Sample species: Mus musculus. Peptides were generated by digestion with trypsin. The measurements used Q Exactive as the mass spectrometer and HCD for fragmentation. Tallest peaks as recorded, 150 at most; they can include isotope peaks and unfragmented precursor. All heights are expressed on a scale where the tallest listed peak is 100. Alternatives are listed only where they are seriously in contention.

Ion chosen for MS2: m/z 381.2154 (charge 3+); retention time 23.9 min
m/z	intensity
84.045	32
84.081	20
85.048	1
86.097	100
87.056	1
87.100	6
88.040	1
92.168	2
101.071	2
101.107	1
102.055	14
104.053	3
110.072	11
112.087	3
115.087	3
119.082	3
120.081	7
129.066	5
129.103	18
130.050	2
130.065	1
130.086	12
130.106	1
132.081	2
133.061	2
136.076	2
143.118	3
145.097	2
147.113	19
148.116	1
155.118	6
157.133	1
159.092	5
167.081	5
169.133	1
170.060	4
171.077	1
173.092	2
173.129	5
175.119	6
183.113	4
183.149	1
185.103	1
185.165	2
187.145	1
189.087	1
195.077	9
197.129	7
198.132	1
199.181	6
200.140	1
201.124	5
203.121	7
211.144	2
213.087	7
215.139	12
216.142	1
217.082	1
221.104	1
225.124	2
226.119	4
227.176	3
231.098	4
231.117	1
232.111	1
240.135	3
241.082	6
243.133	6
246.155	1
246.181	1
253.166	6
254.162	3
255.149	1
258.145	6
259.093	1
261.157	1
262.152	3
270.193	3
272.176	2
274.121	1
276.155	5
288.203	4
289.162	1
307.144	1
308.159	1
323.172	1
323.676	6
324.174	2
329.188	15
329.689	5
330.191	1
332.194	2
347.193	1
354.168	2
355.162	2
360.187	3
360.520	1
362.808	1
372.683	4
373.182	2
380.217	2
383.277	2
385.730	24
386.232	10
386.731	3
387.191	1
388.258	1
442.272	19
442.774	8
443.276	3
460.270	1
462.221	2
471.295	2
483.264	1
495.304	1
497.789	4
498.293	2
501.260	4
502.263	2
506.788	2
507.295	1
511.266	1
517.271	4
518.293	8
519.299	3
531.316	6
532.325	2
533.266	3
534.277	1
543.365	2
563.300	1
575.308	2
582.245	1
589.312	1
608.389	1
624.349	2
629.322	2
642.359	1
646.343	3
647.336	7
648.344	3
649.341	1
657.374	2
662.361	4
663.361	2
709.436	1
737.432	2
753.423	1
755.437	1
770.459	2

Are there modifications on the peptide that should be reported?
The answer is no.

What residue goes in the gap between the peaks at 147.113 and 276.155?
They sit 129.042 apart, and that matches glutamate (E) (residue mass 129.043).

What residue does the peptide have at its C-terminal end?
Lysine, i.e. K.

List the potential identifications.
EELLRPQEK
Reliability: 99%
Also possible: none found

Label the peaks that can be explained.
84.045: imm E-H2O, 84.081: imm K-NH3, 85.048: imm E-H2O isotope, 86.097: imm L/I, 87.100: imm L/I isotope, 101.071: imm Q, 101.107: imm K, 102.055: a1, 112.087: imm R-NH3, 129.103: y1-H2O, 130.086: y1-NH3, 147.113: y1, 148.116: y1 isotope, 199.181: internal LL-CO, 215.139: internal EL-CO, 216.142: internal EL-CO isotope, 225.124: internal EL-H2O, 226.119: internal PQ, 227.176: internal LL, 231.098: a2, 241.082: b2-H2O, 243.133: internal EL, 254.162: internal RP, 258.145: y2-H2O, 259.093: b2, 270.193: internal LR, 276.155: y2, 329.188: y5++, 329.689: y5++ isotope, 330.191: y5++ 2nd isotope, 354.168: b3-H2O, 355.162: internal PQE, 383.277: internal LLR, 385.730: y6++, 386.232: y6++ isotope, 386.731: y6++ 2nd isotope, 387.191: y3-NH3, 442.272: y7++, 442.774: y7++ isotope, 443.276: y7++ 2nd isotope, 495.304: internal LRPQ, 497.789: y8-H2O++, 498.293: y8-H2O++ isotope, 506.788: y8++, 511.266: internal RPQE, 657.374: y5, 753.423: y6-NH3, 770.459: y6

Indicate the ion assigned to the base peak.
The signal at m/z 86.097 corresponds to imm L/I, namely the immonium ion of leucine or isoleucine.